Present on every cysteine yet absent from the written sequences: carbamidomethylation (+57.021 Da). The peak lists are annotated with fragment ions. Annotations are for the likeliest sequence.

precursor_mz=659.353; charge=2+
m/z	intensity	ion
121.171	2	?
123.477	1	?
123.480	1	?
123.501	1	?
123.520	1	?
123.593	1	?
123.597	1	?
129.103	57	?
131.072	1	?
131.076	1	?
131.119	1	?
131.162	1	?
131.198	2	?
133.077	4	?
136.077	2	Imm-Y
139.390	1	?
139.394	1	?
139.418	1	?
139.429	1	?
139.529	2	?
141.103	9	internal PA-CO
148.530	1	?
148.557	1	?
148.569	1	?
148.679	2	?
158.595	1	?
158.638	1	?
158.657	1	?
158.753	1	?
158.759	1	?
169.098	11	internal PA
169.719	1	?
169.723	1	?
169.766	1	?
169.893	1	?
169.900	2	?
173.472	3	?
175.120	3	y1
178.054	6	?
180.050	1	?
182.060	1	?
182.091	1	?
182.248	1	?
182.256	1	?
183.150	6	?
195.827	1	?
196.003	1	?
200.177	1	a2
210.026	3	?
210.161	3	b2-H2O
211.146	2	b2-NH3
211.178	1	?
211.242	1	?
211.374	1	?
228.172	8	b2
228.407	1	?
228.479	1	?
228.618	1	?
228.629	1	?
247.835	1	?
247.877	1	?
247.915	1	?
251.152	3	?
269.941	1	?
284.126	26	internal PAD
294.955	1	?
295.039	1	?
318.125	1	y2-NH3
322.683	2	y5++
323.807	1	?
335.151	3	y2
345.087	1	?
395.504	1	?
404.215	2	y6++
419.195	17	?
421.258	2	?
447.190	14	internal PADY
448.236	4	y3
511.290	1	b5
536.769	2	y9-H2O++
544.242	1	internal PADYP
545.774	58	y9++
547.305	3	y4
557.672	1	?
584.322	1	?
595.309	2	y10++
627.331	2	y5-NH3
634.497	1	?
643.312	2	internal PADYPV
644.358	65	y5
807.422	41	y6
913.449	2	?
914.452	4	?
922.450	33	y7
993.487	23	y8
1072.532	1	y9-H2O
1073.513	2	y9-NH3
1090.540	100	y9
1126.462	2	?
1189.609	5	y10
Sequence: KVPADYPVICR
Confidence: high, 99%
Calculated monoisotopic mass: 1316.6911 Da | Explained intensity: 71% | Cleavages seen: 10 of 10 | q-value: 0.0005 | Observed mass: 1316.691 Da

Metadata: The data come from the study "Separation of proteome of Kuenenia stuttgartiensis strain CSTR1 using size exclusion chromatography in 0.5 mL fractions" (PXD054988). The analysed material came from Candidatus Kuenenia stuttgartensis. The sample: run type: fraction series; strain: CSTR1; material: cell extract; extract: size exclusion fraction F17 (0.5 mL); fraction: F17. Digestion protease: trypsin. Fragmentation was carried out by HCD, with Orbitrap Fusion as the instrument.